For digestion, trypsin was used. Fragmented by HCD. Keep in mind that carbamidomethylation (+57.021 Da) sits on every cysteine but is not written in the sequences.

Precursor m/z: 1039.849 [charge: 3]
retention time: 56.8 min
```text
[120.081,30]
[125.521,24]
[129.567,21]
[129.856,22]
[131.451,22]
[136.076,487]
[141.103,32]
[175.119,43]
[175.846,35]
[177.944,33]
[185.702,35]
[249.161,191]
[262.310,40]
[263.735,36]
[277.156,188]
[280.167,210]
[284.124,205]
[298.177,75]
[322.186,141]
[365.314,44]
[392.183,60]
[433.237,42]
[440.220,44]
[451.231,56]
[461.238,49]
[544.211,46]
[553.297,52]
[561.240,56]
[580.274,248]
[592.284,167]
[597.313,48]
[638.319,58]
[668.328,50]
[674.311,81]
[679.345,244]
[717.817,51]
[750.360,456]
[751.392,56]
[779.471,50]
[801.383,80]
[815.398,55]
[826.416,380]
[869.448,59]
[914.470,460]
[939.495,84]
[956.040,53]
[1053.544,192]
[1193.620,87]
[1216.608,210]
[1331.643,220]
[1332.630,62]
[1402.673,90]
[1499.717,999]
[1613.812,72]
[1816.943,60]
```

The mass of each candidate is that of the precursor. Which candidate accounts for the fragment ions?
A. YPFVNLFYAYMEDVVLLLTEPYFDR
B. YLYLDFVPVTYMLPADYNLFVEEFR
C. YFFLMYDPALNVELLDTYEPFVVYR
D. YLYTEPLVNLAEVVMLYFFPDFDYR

Answer: B
Matched b and y ion counts: 1 for A, 19 for B, 1 for C and 3 for D.

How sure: 99%
Matched peaks: y12+ (1499.717), Imm-Y (136.076), b7+ (914.470), y12++ (750.360), y6+ (826.416), y4+ (580.274), y5+ (679.345), y10+ (1331.643), y9+ (1216.608), int(PVT-H2O) (280.167), int(PAD) (284.124), y8+ (1053.544), a2+ (249.161), b2+ (277.156), int(PVTYM) (592.284), y2+ (322.186), y11+ (1402.673), b10-H2O+ (1193.620), y7+ (939.495), int(PVT) (298.177), int(YLD) (392.183), y3+ (451.231), b6+ (815.398), b4+ (553.297), b5+ (668.328), y7-H2O++ (461.238), b3+ (440.220), y1+ (175.119), Imm-F (120.081)